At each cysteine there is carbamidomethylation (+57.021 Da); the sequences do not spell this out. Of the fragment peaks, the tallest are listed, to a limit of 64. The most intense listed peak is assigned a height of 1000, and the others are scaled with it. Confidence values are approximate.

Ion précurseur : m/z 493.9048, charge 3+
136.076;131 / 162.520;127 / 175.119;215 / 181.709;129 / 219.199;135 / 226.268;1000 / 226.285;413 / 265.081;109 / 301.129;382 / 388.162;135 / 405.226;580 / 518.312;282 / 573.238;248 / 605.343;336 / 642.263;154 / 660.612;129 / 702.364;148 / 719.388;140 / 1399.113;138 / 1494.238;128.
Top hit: YHSGGASTNSIVMR
Confidence: 0.99
Chemical formula: C61H98N20O21S
Theoretical neutral mass: 1478.6936 Da
Mass error: -0.7 ppm
Share of listed intensity explained: 54%
Backbone bonds with an ion: 8 of 13
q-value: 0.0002
Residues whose order the peaks leave open: Y1-H2, G4-A6, S7-T8, V12-M13
Annotation: [(136.076, "Y immonium"), (175.119, "y1"), (301.129, "b2"), (388.162, "b3"), (405.226, "y3"), (518.312, "y4"), (573.238, "b6"), (605.343, "y5"), (642.263, "b7-H2O"), (702.364, "y6-NH3"), (719.388, "y6")]

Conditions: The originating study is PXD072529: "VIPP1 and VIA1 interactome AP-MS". The study's record names Synechocystis sp. PCC 6803 and Chlamydomonas reinhardtii. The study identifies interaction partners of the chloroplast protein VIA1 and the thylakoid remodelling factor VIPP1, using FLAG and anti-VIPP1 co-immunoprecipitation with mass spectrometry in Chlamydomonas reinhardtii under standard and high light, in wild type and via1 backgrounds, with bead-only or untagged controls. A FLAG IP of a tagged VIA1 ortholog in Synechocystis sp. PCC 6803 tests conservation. The sample: extract: co-immunoprecipitation eluate, in-gel trypsin digest. Digestion of the proteins employed trypsin. Note that fragmentation was by HCD.